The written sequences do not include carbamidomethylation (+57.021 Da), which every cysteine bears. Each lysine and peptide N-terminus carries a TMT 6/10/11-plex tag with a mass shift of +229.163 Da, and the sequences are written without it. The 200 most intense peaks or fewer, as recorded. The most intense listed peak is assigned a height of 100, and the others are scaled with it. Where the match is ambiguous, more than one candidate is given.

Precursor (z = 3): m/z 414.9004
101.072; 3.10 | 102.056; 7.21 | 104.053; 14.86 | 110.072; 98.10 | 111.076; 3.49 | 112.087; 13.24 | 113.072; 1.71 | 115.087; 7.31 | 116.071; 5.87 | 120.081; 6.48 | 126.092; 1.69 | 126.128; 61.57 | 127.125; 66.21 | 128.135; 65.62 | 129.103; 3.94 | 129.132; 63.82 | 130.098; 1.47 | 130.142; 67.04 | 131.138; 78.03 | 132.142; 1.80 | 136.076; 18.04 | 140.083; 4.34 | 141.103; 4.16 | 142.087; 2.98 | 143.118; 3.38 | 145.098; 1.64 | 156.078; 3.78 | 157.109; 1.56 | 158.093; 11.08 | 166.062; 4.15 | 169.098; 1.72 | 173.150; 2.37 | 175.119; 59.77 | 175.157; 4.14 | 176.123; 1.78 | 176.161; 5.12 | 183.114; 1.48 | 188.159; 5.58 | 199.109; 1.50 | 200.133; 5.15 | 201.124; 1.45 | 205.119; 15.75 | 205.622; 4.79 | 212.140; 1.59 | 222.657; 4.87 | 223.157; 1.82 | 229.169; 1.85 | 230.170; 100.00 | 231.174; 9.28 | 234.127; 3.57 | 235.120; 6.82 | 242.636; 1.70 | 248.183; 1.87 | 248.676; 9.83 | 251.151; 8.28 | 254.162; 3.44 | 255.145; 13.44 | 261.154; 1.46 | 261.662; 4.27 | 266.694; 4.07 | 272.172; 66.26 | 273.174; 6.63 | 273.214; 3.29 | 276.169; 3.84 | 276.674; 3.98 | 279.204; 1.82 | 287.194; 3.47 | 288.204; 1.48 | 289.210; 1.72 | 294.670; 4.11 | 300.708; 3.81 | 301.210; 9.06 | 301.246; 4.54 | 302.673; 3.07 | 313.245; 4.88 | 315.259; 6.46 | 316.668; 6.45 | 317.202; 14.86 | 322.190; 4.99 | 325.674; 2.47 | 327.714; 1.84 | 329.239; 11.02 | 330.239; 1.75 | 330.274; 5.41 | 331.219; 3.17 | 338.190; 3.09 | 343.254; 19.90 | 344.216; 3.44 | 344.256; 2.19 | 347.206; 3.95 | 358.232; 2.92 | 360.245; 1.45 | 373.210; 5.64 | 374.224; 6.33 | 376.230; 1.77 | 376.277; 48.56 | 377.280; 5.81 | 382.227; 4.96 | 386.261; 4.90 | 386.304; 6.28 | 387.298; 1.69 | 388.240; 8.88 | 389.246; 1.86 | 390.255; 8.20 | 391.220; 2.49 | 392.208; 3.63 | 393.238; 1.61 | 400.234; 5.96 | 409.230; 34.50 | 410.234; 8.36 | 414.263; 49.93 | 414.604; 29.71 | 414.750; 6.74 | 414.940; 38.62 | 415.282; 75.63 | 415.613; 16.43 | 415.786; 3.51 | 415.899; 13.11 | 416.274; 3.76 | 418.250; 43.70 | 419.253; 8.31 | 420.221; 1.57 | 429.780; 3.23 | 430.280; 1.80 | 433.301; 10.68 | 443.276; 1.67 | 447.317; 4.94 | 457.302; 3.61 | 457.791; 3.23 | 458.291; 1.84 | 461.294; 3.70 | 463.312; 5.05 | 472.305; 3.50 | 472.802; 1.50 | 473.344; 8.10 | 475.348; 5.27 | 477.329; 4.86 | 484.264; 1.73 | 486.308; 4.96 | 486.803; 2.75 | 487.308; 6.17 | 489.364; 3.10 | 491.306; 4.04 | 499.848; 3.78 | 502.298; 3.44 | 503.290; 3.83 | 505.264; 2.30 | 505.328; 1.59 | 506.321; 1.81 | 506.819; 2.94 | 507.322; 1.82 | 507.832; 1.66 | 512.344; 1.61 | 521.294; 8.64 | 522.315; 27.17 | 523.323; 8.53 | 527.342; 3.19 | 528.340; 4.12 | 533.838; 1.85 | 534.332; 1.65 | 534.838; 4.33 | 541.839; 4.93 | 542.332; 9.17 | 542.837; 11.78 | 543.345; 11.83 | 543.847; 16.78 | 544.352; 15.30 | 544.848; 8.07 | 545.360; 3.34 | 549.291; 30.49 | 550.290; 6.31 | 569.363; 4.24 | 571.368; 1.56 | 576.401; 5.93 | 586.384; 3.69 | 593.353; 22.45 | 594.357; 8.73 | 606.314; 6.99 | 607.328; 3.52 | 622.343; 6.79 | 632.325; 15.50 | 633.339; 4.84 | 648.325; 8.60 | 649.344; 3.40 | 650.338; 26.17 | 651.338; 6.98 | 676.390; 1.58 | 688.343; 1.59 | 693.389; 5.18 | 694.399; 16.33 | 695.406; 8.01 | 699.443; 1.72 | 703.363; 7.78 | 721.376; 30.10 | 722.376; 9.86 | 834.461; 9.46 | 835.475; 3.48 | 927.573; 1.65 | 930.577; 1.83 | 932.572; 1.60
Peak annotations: 175.12 (y1); 272.17 (y2); 409.23 (y3); 205.12 (y3++); 522.32 (y4); 261.66 (y4++); 593.35 (y5); 694.40 (y6); 317.20 (b1); 418.25 (b2); 549.29 (b3); 650.34 (b4); 721.38 (b5); 834.46 (b6); 157.11 (y1-H2O); 158.09 (y1-NH3); 254.16 (y2-H2O); 255.15 (y2-NH3); 391.22 (y3-H2O); 392.21 (y3-NH3); 676.39 (y6-H2O); 632.33 (b4-H2O); 703.36 (b5-H2O); 289.21 (a1); 390.26 (a2); 521.29 (a3); 622.34 (a4); 223.16 (int LH-CO); 235.12 (int HP); 251.15 (int LH); 322.19 (int ALH); 104.05 (imm M); 110.07 (imm H); 112.09 (imm R-NH3); 230.17 (tag ion); 126.13 (reporter ion); 127.13 (reporter ion); 128.14 (reporter ion); 129.13 (reporter ion); 130.14 (reporter ion); 131.14 (reporter ion); 111.08 (imm H isotope); 132.14 (reporter ion isotope); 176.12 (y1 isotope); 205.62 (y3++ isotope); 231.17 (tag ion isotope); 273.17 (y2 isotope); 410.23 (y3 isotope); 419.25 (b2 isotope); 523.32 (y4 isotope); 550.29 (b3 isotope); 594.36 (y5 isotope); 651.34 (b4 isotope); 695.41 (y6 isotope); 722.38 (b5 isotope)
Putative peptide: STMTALHPR
Chance of being right: 0.99
Mods: only the fixed ones
Precursor error: +3.2 ppm
Matched intensity: 58%
Protein match: Epididymis-specific alpha-mannosidase (Man2b2, O54782)
Organism: Mus musculus

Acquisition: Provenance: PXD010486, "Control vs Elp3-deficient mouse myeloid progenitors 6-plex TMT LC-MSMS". The sample comes from Mus musculus. Sample conditions: material: bone marrow myeloid progenitor cells (Lineage- Sca1- Kit+); genotypes mixed: control (Elp3 floxed) and Elp3-deficient (Elp3 floxed vav-iCre), 3 each. The digesting enzyme was trypsin. Recorded on Q Exactive.